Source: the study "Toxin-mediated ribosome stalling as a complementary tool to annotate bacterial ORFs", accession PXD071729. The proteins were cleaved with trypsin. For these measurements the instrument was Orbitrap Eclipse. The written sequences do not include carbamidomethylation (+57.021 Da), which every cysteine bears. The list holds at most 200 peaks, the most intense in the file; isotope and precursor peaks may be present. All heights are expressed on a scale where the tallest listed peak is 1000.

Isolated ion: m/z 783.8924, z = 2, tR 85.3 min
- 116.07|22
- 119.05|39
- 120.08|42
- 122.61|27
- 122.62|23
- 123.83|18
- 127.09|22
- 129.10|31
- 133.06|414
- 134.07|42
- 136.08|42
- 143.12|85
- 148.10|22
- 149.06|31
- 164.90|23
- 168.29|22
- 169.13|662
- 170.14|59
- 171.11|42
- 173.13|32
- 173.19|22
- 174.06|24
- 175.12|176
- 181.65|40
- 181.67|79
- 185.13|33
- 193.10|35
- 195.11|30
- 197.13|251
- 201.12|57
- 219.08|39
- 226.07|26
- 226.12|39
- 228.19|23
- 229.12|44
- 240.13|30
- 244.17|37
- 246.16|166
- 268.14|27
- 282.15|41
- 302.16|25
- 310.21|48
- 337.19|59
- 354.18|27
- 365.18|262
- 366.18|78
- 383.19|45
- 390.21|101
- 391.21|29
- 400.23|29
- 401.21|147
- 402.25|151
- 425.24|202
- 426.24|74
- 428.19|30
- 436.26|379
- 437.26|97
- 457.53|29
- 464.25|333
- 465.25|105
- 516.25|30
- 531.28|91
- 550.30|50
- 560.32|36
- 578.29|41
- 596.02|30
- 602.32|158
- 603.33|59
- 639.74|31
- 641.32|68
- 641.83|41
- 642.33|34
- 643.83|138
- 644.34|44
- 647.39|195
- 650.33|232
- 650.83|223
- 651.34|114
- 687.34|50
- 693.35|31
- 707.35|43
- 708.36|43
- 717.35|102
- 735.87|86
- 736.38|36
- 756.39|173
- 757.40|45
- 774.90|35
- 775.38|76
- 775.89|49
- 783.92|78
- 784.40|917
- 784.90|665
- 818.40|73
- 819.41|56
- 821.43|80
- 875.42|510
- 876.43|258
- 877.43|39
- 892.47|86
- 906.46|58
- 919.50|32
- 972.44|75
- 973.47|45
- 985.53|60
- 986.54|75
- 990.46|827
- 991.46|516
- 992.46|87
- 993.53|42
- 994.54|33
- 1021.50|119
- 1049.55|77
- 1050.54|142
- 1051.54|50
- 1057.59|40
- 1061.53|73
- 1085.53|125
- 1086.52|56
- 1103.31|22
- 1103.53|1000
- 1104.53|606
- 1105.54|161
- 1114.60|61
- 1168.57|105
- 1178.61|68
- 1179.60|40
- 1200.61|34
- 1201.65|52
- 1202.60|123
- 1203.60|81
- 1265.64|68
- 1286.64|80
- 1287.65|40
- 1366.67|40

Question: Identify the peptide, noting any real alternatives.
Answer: (pyro)-QGVPVLDGTDAEGVAR, high, 99%

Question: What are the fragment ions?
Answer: y11 = 1103.53, y10 = 990.46, internal VP-CO = 169.13, y11 13C = 1104.53, y10 13C = 991.46, y9 = 875.42, a5 = 436.26, b5 = 464.25, b4 = 365.18, y9 13C = 876.43, internal VP = 197.13, y13(2+) = 650.33, y13(2+) 13C = 650.83, internal PVLD = 425.24, y1 = 175.12, y2 = 246.16, y11 13C2 = 1105.54, y6 = 602.32, y4 = 402.25, y11-H2O = 1085.53, y12 = 1202.60, y13(2+) 13C2 = 651.34, b5 13C = 465.25, y7 = 717.35, a5 13C = 437.26, y10 13C2 = 992.46, internal VA-CO = 143.12, y12 13C = 1203.60, b4 13C = 366.18, p-NH3(2+) = 775.38, y10-H2O = 972.44, internal PVLD 13C = 426.24, y8 = 818.40, y13-H2O(2+) = 641.32, y6 13C = 603.33, internal VP-CO 13C = 170.14, a4 = 337.19, internal LD-CO = 201.12, y8 13C = 819.41, internal PVL = 310.21, internal LD = 229.12, internal VA = 171.11, y9 13C2 = 877.43, a3 = 240.13

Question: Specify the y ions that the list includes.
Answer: y1, y2, y4, y6, y7, y8, y9, y10, y11, y12 and y13.

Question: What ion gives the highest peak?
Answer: The peak at m/z 1103.53 is the ion y11, which here means the last 11 residues (LDGTDAEGVAR), charge 1+.